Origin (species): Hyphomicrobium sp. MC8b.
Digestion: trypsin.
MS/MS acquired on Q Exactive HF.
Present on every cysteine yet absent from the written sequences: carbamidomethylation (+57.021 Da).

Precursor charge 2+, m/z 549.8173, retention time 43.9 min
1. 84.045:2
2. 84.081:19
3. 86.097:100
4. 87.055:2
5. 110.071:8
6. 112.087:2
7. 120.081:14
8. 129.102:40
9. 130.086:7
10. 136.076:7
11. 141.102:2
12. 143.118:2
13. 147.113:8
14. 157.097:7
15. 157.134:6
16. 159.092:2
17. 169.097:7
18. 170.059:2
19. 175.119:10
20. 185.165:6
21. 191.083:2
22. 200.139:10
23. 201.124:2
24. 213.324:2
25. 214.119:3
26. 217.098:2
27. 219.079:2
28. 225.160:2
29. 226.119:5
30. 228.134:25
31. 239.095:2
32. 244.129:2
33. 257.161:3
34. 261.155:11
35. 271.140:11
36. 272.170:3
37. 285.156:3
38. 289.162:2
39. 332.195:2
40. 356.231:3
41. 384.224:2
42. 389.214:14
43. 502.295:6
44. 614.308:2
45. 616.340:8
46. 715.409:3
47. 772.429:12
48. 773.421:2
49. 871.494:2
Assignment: GGIVGVNIGANK - confident
Mods: none
Formula: C47H83N15O15
Precursor error: +0.7 ppm
Cleavages seen: 9 of 11
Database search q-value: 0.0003
Precursor neutral mass: 1097.620 Da
Order not shown by the fragments: G1-I3
Ions assigned:
y1 147.113
y2 261.155
y3 332.195
y4 389.214
y5 502.295
y6 616.340
y7 715.409
y8 772.429
y9 871.494
b3 228.134
b5 384.224
y1-18 129.102
y1-17 130.086
y2-17 244.129
a2 87.055
a3 200.139
a5 356.231
internal VG 157.097
internal VN 214.119
internal GVN 271.140
internal NIG 285.156
imm(K-17) 84.081
imm(L/I) 86.097